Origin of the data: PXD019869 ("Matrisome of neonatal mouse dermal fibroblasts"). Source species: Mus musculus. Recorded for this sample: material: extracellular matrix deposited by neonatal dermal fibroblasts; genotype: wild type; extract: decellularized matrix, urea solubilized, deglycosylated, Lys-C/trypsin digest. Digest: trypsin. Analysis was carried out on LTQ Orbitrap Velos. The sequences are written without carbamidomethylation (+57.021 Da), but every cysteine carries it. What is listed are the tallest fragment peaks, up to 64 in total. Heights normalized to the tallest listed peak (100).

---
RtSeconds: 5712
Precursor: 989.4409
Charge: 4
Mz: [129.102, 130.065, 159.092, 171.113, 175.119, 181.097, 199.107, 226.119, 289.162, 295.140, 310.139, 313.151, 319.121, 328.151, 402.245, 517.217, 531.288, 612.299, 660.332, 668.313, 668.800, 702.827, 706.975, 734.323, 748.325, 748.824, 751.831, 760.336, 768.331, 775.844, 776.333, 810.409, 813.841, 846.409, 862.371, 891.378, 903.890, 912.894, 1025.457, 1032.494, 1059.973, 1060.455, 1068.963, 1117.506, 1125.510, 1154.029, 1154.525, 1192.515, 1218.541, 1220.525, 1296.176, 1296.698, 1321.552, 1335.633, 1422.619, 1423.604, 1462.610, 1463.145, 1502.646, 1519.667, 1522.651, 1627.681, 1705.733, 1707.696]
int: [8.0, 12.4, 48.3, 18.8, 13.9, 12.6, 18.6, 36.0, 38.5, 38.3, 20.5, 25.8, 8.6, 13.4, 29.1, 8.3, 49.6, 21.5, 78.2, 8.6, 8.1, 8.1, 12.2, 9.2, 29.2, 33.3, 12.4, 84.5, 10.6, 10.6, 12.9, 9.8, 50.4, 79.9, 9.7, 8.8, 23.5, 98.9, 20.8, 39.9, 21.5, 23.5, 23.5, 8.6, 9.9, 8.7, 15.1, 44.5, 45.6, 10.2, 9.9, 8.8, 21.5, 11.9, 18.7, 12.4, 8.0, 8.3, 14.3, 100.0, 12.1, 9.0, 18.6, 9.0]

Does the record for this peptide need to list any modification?
None.

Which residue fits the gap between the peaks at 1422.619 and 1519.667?
It works out to 97.048, which fits proline (P) (residue mass 97.053).

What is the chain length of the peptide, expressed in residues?
Peptide length = 32 residues.

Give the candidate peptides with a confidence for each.
KEGSDRQWNYACMPTPQSLGEPTECWWEEINR
ID confidence: very high
Next best: none in contention

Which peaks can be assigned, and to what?
159.092 (immonium W) | 171.113 (internal LG) | 175.119 (y1) | 181.097 (internal PT-18) | 199.107 (internal PT) | 226.119 (internal PQ) | 289.162 (y2) | 295.140 (internal PQS-18) | 310.139 (internal EPT-18) | 313.151 (internal PQS) | 328.151 (internal EPT) | 402.245 (y3) | 517.217 (b5) | 531.288 (y4) | 612.299 (internal PQSLGE) | 660.332 (y5) | 668.313 (b11^2+) | 748.325 (b12^2+) | 748.824 (b12^2+ isotope) | 751.831 (y11-17^2+) | 760.336 (y11^2+) | 813.841 (b13^2+) | 846.409 (y6) | 862.371 (b14^2+) | 903.890 (b15-18^2+) | 912.894 (b15^2+) | 1025.457 (b17^2+) | 1032.494 (y7) | 1059.973 (b18-18^2+) | 1060.455 (b18-17^2+) | 1068.963 (b18^2+) | 1125.510 (b19^2+) | 1154.029 (b20^2+) | 1154.525 (b20^2+ isotope) | 1192.515 (y8) | 1218.541 (b21^2+) | 1321.552 (y9) | 1335.633 (b11) | 1422.619 (y10) | 1502.646 (y11-17) | 1519.667 (y11) | 1705.733 (y13)